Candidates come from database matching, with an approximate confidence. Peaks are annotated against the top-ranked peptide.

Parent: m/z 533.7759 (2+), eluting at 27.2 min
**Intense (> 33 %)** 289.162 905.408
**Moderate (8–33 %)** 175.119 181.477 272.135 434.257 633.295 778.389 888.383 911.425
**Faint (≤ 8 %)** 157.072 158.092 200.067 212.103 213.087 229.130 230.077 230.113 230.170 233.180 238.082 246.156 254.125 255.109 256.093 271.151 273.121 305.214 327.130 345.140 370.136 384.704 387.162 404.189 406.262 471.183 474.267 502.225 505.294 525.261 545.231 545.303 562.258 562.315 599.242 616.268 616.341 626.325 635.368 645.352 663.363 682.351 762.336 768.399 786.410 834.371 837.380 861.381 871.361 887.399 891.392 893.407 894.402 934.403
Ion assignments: y1-NH3 158.092, y1 175.119, internal AGT-H2O 212.103, internal DN 230.077, internal AGT 230.113, y2-H2O 271.151, y2-NH3 272.135, y5-NH3(2+) 273.121, y2 289.162, intact tag 305.214, internal AGTD 345.140, y3-NH3 387.162, y3 404.189, a1 406.262, b1 434.257, b2 505.294, parent-NH3(2+) 525.261, y5-NH3 545.231, y5 562.258, b3 562.315, y6-NH3 616.268, y6 633.295, a4 635.368, b4-H2O 645.352, b4 663.363, b5 778.389
Possible sequences:
  [TMTpro]-EAGTDNR, 0.99
PTMs: a TMTpro tag on the N-terminus | Monoisotopic mass: 1065.5375 Da | Precursor error: -0.3 ppm | Intensity explained: 61% | Cleavages seen: 6 of 6 | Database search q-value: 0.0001 | Precursor neutral mass: 1065.537 Da | Residues whose order the peaks leave open: none

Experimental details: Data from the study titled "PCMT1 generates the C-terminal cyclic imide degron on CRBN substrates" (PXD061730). Organisms in this study: Homo sapiens and Mus musculus. Protein cleavage by trypsin. Spectra were acquired by HCD fragmentation; the instrument was Orbitrap Eclipse.